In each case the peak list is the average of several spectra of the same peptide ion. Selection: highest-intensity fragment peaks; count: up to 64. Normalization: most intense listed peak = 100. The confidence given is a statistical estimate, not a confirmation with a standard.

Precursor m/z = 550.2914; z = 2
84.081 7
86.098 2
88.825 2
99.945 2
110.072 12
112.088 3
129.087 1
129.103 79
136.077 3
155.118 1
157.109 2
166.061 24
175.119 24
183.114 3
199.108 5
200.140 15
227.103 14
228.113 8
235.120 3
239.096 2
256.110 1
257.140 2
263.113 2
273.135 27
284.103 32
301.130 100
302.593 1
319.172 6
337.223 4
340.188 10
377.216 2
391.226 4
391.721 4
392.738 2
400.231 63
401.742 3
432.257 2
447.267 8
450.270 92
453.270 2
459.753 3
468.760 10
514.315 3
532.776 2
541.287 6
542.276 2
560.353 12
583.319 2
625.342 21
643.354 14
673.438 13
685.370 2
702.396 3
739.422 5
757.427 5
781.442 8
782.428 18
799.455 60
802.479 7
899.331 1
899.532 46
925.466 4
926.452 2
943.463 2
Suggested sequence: YHPGGSLGRR - good, 90%
Intensity explained: 43%; Bonds covered: 4 of 9
What each peak is:
84.081 7 ?
86.098 2 immonium L/I
88.825 2 ?
99.945 2 ?
110.072 12 immonium H
112.088 3 immonium R-NH3
129.087 1 ?
129.103 79 ?
136.077 3 immonium Y
155.118 1 ?
157.109 2 y1-H2O
166.061 24 ?
175.119 24 y1
183.114 3 ?
199.108 5 ?
200.140 15 ?
227.103 14 ?
228.113 8 ?
235.120 3 int(HP)
239.096 2 ?
256.110 1 ?
257.140 2 ?
263.113 2 ?
273.135 27 a2
284.103 32 ?
301.130 100 b2
302.593 1 ?
319.172 6 ?
337.223 4 ?
340.188 10 ?
377.216 2 ?
391.226 4 y8-H2O++
391.721 4 y8-NH3++
392.738 2 ?
400.231 63 y8++
401.742 3 ?
432.257 2 ?
447.267 8 ?
450.270 92 ?
453.270 2 ?
459.753 3 y9-H2O++
468.760 10 y9++
514.315 3 ?
532.776 2 ?
541.287 6 p-H2O++
542.276 2 ?
560.353 12 ?
583.319 2 ?
625.342 21 ?
643.354 14 ?
673.438 13 ?
685.370 2 y7-NH3
702.396 3 y7
739.422 5 ?
757.427 5 ?
781.442 8 y8-H2O
782.428 18 y8-NH3
799.455 60 y8
802.479 7 ?
899.331 1 ?
899.532 46 ?
925.466 4 b9
926.452 2 ?
943.463 2 ?

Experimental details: Source species: Escherichia coli. Fragmentation type: HCD.